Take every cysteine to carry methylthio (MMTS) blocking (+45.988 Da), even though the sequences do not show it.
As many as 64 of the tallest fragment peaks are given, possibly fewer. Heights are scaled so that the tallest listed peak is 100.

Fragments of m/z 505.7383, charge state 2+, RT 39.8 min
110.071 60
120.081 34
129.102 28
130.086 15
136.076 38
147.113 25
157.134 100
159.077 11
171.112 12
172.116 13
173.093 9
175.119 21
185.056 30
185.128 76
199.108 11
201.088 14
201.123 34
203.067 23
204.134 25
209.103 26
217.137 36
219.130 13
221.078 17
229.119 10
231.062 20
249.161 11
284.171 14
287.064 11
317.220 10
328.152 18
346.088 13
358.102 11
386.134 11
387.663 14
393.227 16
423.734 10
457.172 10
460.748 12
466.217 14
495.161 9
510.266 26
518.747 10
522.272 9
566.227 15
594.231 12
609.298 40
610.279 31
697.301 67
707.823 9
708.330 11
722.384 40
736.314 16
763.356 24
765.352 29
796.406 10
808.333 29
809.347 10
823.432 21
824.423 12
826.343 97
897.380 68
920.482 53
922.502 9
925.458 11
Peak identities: 157.134 -> a2, 826.343 -> y8, 185.128 -> b2, 897.380 -> y9, 697.301 -> y7, 808.333 -> y8-H2O, 129.102 -> y1-H2O, 204.134 -> y2, 147.113 -> y1, 130.086 -> y1-NH3, 466.217 -> y4, 317.220 -> y3
Potential peptides: {"LAESGSCLGK": "99%"}
PTMs: only the fixed ones; Formula: C40H71N11O15S2; Calculated mass: 1009.4573 Da; Precursor mass error: +4.7 ppm; Share of listed intensity explained: 36%; Cleavages seen: 7 of 9; Order not fixed by the main ion series: S4-S6
Likely co-fragmented peptide: VCHAHPTLSEAFR, 3+, precursor 505.24. Ions: 175.119 -> y1, 386.134 -> b3, 393.227 -> y3, 457.172 -> b4, 594.231 -> b5, 609.298 -> y5, 722.384 -> y6, 823.432 -> y7, 920.482 -> y8

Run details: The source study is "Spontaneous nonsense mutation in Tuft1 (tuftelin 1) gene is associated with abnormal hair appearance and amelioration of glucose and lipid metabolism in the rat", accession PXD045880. Taxonomy: Rattus norvegicus. Recorded for this sample: strain: BXH6 recombinant inbred; material: liver; genotype: wild type. Digestion was done with trypsin. Acquired on Orbitrap Exploris 480 with HCD.